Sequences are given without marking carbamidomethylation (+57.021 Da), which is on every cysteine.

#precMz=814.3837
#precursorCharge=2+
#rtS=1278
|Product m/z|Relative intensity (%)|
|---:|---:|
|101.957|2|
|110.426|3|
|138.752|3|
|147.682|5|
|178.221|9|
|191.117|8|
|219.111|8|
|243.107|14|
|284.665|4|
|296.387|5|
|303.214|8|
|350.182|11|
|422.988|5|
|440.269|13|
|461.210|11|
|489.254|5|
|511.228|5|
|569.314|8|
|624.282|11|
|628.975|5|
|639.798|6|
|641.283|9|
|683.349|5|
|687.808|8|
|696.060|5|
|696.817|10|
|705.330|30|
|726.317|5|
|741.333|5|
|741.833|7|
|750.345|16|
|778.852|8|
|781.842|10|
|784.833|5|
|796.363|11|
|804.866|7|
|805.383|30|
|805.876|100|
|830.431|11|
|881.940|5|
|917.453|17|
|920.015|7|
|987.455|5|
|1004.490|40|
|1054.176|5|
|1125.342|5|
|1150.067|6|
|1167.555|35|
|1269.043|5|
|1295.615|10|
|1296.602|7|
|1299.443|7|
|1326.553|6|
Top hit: AFNQYSSFNEHRK - 99%
Elemental formula: C72H102N22O22 | Bonds covered: 12 of 12 | Measured neutral mass: 1626.753 Da | Residues the ladder does not order: none
Assigned peaks: a2 (191.117) | b2 (219.111) | int. NQ (243.107) | y2 (303.214) | y3 (440.269) | b4 (461.210) | y4 (569.314) | b5 (624.282) | y10-NH3++ (639.798) | y5 (683.349) | y11-NH3++ (696.817) | y11++ (705.330) | b12++ (741.333) | b12++ iso1 (741.833) | y12++ (778.852) | prec-H2O++ (805.383) | prec-NH3++ (805.876) | y6 (830.431) | y7 (917.453) | y8-NH3 (987.455) | y8 (1004.490) | y9 (1167.555) | y10 (1295.615)

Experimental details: Ion dissociation was performed by HCD. Sample: chemically synthesised peptides.